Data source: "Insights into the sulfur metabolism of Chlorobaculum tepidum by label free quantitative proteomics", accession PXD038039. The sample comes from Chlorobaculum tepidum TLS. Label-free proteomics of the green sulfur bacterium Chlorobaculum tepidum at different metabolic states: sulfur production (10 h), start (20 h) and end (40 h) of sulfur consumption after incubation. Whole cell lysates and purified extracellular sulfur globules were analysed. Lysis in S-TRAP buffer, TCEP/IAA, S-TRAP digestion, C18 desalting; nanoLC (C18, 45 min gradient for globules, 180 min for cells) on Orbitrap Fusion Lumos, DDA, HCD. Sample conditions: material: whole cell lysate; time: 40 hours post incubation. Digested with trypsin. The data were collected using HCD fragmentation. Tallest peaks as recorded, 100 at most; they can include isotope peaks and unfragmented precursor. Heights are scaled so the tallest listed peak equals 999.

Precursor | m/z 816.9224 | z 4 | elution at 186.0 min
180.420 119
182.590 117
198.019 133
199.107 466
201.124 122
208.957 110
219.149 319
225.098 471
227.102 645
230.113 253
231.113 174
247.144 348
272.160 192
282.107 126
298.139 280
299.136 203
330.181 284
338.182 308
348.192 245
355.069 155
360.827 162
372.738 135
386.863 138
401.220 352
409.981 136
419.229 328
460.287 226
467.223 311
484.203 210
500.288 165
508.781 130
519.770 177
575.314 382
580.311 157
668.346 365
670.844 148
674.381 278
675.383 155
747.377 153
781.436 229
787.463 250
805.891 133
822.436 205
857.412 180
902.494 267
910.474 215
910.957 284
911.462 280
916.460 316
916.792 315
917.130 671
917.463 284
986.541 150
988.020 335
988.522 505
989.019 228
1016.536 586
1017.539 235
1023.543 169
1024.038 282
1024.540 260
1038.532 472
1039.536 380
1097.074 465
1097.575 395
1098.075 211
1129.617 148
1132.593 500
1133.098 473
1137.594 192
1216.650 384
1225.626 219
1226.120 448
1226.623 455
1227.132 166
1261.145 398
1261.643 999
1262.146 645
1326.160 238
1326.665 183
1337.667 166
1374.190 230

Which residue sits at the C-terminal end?
The residue is arginine (R).

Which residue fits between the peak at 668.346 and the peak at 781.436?
Observed difference: 113.090. Matching residue: leucine or isoleucine (L/I). Residue mass: 113.084.

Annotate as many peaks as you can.
668.35: y5 | 781.44: y6 | 910.47: y7 | 1038.53: y9 | 519.77: y9++ | 1137.59: y10 | 988.02: y18++ | 1023.54: y19++ | 1097.07: y20++ | 1132.59: y21++ | 1225.63: y23++ | 1261.15: y24++ | 1374.19: y26++ | 916.46: y26+++ | 247.14: b2 | 348.19: b3 | 419.23: b4 | 330.18: b3-H2O | 401.22: b4-H2O | 500.29: b5-H2O | 219.15: a2 | 272.16: int(TAV) | 298.14: int(PEA) | 484.20: int(PEAGE) | 916.79: y26+++ 13C | 917.13: y26+++ 13C2 | 917.46: y26+++ 13C3 | 988.52: y18++ 13C | 989.02: y18++ 13C2 | 1024.04: y19++ 13C | 1024.54: y19++ 13C2 | 1039.54: y9 13C | 1097.58: y20++ 13C | 1098.08: y20++ 13C2 | 1133.10: y21++ 13C | 1226.12: y23++ 13C | 1226.62: y23++ 13C2 | 1227.13: y23++ 13C3 | 1261.64: y24++ 13C | 1262.15: y24++ 13C2

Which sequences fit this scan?
1. VFTAVPEAGEAFAPIREAAEAVGAELHQVER | 99%